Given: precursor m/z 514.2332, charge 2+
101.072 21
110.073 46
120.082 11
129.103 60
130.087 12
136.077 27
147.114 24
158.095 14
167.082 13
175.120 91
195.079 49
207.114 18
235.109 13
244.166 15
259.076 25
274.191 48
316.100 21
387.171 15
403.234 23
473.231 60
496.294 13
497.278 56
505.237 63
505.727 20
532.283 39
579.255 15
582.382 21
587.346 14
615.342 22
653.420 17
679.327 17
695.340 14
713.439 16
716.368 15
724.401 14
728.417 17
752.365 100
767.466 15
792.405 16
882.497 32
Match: QM[Oxidation]GYEEVR
Confidence: 0.99
Modified residues: oxidation on M2
Formula: C42H66N12O16S
Calculated mass: 1026.4440 Da
Bonds covered: 6 of 7
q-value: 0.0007
From protein: Transcription termination/antitermination protein NusG (nusG, A0A8S0W1Y4)
Position in protein: 109-116
Neutral mass: 1026.452 Da
Residues whose order the peaks leave open: Q1-M2
Peak assignments:
  101.072 a1
  136.077 Y immonium
  158.095 y1-NH3
  175.120 y1
  259.076 b2-NH3
  274.191 y2
  316.100 b3-NH3
  403.234 y3
  505.237 parent-H2O(2+)
  505.727 parent-NH3(2+)
  532.283 y4
  695.340 y5
  752.365 y6

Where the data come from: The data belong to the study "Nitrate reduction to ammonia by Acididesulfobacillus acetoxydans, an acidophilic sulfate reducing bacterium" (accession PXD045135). The sample under study is from Acididesulfobacillus acetoxydans. Acididesulfobacillus acetoxydans, an acidophilic sulfate reducer, was grown with nitrate or sulfate as electron acceptor to find enzymes of dissimilatory nitrate reduction to ammonium. Comparative proteomics of four biological replicates per condition was performed. The sample: strain: DSM 29876; material: cells; medium: anoxic basal medium with glycerol and yeast extract; time: mid-exponential phase; treatment: nitrate as electron acceptor (20 mM nitrate). The peptides come from proteins digested with trypsin. Data were collected with HCD fragmentation on Orbitrap Exploris 480.